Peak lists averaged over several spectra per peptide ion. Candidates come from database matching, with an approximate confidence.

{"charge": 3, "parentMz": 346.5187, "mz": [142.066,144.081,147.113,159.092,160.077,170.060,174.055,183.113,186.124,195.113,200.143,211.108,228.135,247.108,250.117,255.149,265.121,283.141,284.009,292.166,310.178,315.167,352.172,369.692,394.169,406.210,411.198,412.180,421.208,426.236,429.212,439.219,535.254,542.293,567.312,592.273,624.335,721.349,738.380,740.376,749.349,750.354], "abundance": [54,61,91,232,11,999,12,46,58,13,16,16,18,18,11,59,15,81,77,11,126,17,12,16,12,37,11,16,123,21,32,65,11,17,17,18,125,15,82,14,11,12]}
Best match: WLNGKEYK (confidence 99%)
Mods: none | Formula: C49H72N12O13 | Calculated monoisotopic mass: 1036.5342 Da | Bonds covered: 7 of 7 | Order not shown by the fragments: none
Fragment assignments: 147.113: y1+, 159.092: Imm-W, 211.108: y3-H2O++, 292.166: y2-H2O+, 310.178: y2+, 315.167: int(GKE), 369.692: y6++, 421.208: y3-H2O+, 426.236: y7++, 429.212: int(NGKE), 439.219: y3+, 567.312: y4+, 624.335: y5+, 721.349: y6-NH3+, 738.380: y6+

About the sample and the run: Fragmentation technique: HCD.